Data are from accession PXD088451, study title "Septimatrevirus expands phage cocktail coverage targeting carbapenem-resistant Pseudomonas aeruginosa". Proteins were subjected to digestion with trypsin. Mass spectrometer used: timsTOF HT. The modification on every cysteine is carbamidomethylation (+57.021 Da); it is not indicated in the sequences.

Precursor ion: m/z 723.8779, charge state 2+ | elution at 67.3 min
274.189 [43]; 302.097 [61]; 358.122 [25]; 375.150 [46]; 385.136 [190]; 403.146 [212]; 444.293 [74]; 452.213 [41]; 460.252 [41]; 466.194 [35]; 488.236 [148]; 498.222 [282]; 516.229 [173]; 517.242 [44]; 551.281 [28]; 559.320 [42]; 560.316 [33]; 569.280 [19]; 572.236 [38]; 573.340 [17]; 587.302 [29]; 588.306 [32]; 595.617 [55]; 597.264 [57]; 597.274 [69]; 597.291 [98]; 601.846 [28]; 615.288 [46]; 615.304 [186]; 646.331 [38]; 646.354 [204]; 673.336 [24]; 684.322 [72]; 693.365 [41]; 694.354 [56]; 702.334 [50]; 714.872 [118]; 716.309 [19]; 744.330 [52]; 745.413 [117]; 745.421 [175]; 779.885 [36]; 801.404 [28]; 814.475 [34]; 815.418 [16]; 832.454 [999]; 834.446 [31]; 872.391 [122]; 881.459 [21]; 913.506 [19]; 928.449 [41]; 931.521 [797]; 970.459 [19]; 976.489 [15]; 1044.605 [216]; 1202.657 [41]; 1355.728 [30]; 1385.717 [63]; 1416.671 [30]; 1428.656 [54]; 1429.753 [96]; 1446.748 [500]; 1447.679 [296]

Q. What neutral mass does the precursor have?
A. 1445.741 Da, obtained as 2 × (m/z − 1.00728).

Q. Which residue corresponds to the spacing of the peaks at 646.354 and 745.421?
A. The gap is 99.067, which matches valine (V), residue mass 99.068.

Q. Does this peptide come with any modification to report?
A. Yes. To be listed: deamidation on N1.

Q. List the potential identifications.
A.
1. N[+0.9840]EGTIVSVSDGIVR | 0.99

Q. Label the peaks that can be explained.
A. 274.19 (y2), 302.10 (b3), 375.15 (a4), 385.14 (b4-H2O), 403.15 (b4), 444.29 (y4), 488.24 (a5), 498.22 (b5-H2O), 516.23 (b5), 559.32 (y5), 573.34 (y11++), 587.30 (a6), 597.29 (b6-H2O), 601.85 (y12++), 615.30 (b6), 646.35 (y6), 684.32 (b7-H2O), 702.33 (b7), 714.87 (precursor-H2O++), 745.42 (y7), 801.40 (b8), 815.42 (y8-NH3), 832.45 (y8), 913.51 (y9-H2O), 931.52 (y9), 1044.61 (y10), 1202.66 (y12), 1446.75 (precursor)